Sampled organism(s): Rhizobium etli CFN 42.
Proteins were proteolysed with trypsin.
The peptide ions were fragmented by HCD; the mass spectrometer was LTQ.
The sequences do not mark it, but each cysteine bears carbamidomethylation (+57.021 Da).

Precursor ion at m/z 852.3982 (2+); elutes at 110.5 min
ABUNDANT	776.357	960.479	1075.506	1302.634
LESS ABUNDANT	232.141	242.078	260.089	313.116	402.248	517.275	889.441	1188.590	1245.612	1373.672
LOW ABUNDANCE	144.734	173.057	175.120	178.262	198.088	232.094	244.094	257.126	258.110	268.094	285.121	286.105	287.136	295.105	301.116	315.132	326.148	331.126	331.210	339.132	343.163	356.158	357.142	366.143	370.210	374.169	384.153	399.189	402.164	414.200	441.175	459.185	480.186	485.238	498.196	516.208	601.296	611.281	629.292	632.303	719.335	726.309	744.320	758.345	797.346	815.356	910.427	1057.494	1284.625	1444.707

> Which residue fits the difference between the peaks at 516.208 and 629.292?
With a residue mass of 113.084, leucine or isoleucine (L/I) matches the gap of 113.084.

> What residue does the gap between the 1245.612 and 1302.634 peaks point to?
It works out to 57.022, which fits glycine (G) (residue mass 57.021).

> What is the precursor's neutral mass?
Multiplying (m/z − 1.00728) by 2 gives a neutral mass of 1702.782 Da.

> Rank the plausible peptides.
DGSAAGGLDALGSDDAVGR
Conf.: firm

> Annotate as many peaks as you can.
173.057: b2; 175.120: y1; 232.094: a3; 232.141: y2; 242.078: b3-H2O; 257.126: internal AAGG; 260.089: b3; 287.136: internal GSAA; 313.116: b4-H2O; 331.126: b4; 331.210: y3; 343.163: internal GGLD; 374.169: a5; 384.153: b5-H2O; 402.164: b5; 402.248: y4; 441.175: b6-H2O; 459.185: b6; 498.196: b7-H2O; 516.208: b7; 517.275: y5; 601.296: a8; 611.281: b8-H2O; 629.292: b8; 632.303: y6; 719.335: y7; 726.309: b9-H2O; 744.320: b9; 758.345: y8-H2O; 776.357: y8; 797.346: b10-H2O; 815.356: b10; 889.441: y9; 910.427: b11-H2O; 960.479: y10; 1057.494: y11-H2O; 1075.506: y11; 1188.590: y12; 1245.612: y13; 1284.625: y14-H2O; 1302.634: y14; 1373.672: y15; 1444.707: y16

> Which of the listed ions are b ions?
b2, b3, b4, b5, b6, b7, b8, b9 and b10.